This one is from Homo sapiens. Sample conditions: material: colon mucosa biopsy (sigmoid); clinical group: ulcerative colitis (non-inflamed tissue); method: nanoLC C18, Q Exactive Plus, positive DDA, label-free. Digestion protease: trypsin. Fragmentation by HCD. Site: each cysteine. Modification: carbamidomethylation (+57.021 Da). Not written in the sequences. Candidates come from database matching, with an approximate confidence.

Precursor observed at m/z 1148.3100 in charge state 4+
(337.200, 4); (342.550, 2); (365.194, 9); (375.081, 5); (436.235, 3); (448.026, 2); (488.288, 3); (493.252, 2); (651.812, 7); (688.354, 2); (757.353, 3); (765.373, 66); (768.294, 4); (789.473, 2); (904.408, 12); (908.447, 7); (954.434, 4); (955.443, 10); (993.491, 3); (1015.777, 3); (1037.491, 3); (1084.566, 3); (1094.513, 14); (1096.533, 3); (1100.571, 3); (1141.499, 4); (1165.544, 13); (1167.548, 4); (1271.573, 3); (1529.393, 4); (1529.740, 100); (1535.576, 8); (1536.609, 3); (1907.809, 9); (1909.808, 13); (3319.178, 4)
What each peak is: none
Best candidate: EPQHEELPGLDSQWRQIEN(deam)GESGRERPLRAGESWFLVEK, 35% or EPQHEELPGLDSQWRQIENGESGRERPLRAGESWFLVEK via the M+1 peak, 10% or none of these, 55%
Measured neutral mass: 4589.211 Da